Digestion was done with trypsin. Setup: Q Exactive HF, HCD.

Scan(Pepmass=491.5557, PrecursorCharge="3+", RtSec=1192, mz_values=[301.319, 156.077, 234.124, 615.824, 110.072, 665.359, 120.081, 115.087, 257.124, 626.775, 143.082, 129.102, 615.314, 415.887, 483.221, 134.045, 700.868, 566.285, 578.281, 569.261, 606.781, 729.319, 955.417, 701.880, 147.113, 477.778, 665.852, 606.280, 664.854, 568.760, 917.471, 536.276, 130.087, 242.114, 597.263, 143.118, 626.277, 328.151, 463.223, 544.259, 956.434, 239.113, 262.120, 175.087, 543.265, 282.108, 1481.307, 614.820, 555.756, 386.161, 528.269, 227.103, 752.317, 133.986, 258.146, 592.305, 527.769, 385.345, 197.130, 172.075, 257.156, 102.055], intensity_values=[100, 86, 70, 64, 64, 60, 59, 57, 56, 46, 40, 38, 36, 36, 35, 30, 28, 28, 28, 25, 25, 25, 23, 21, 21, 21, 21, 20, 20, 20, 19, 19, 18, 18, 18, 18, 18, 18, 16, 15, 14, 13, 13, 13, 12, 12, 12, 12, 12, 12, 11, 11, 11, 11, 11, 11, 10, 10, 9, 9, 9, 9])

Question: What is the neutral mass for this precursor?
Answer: From (m/z − 1.00728) × 3 we get 1471.645 Da.

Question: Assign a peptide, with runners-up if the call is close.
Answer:
1) NFTGRNDANPETH: high

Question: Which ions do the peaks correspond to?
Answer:
mz,ion
156.077,y1
234.124,a2
110.072,H immonium
120.081,F immonium
257.124,y2
483.221,y4
606.781,y11²⁺ 13C
606.280,y11²⁺
242.114,y4²⁺
597.263,y5
328.151,int PET
544.259,b10²⁺
239.113,y2-H2O
262.120,b2
555.756,y10²⁺
386.161,y3
102.055,E immonium

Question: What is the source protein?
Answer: Aconitate hydratase, mitochondrial (Aco2, Q99KI0), residues 475 to 487.

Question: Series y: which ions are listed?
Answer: y1, y2, y3, y4, y5, y10 and y11.

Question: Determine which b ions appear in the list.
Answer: b2 and b10.